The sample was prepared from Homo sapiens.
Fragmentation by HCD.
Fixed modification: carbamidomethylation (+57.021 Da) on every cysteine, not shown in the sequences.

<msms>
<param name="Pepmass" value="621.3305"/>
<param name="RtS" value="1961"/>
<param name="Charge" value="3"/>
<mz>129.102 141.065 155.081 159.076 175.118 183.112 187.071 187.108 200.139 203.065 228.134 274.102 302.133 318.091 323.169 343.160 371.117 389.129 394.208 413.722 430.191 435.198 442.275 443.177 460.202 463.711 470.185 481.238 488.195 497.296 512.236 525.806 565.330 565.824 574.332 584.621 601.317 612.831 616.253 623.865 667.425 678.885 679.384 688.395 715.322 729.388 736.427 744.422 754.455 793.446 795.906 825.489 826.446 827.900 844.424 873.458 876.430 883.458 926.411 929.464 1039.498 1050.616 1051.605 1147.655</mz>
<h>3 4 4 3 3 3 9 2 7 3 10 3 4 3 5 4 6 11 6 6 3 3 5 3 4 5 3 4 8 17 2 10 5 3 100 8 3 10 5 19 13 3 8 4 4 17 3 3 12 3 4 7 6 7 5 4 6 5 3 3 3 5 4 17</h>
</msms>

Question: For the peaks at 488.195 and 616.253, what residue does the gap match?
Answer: Taking the difference yields 128.058, in agreement with glutamine (Q), residue mass 128.059.

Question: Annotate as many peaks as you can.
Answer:
175.118 → y1 +R
442.275 → y4 +PLG
667.425 → y6 +PK
754.455 → y7 +S
825.489 → y8 +A
497.296 → y10²⁺ +PA
525.806 → y11²⁺ +G
1147.655 → y12 +P
574.332 → y12²⁺
623.865 → y13²⁺ +V
187.071 → b2 +AD
274.102 → b3 +S
389.129 → b4 +D
488.195 → b5 +V
616.253 → b6 +Q
715.322 → b7 +V
844.424 → b18²⁺
565.330 → y12-H2O²⁺
565.824 → y12-NH3²⁺
678.885 → y14-H2O²⁺
679.384 → y14-NH3²⁺
371.117 → b4-H2O
470.185 → b5-H2O
159.076 → a2
460.202 → a5
155.081 → int. PG
200.139 → int. VQ-CO
203.065 → int. DS
228.134 → int. VQ
302.133 → int. SDV
318.091 → int. DSD
323.169 → int. PGPA
343.160 → int. DVQ
394.208 → int. PGPAA
430.191 → int. SDVQ
481.238 → int. PGPAAS

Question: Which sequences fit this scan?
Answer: {"ADSDVQVPGPAASPKPLGR": "99%"}

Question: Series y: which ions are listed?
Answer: y1, y4, y6, y7, y8, y10, y11, y12 and y13.

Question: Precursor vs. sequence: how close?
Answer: The error is +0.2 ppm relative to the theoretical m/z of 621.3304.

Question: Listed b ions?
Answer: b2, b3, b4, b5, b6, b7 and b18.

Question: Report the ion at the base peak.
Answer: m/z 574.332 is y12²⁺: the last 12 residues (PGPAASPKPLGR), charge 2+.